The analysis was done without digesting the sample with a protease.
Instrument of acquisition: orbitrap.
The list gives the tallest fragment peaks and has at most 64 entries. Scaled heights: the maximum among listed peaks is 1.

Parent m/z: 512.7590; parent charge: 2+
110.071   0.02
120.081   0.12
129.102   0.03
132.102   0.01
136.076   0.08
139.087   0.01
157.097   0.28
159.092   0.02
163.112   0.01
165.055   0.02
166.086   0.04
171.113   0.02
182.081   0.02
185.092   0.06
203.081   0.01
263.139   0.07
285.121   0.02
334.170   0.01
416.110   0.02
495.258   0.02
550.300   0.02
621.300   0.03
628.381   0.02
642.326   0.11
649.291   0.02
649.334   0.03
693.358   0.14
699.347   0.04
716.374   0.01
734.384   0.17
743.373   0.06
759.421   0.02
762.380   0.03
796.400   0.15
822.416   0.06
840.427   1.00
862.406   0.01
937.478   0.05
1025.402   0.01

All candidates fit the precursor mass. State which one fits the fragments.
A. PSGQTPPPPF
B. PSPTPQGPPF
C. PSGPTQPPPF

Answer: B

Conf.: 98%
Assigned peaks: y1 (166.086) | y2 (263.139) | y6 (642.326) | y7 (743.373) | y8 (840.427) | b2 (185.092) | b8 (762.380) | y8-H2O (822.416) | a2 (157.097) | a8 (734.384) | immonium F (120.081)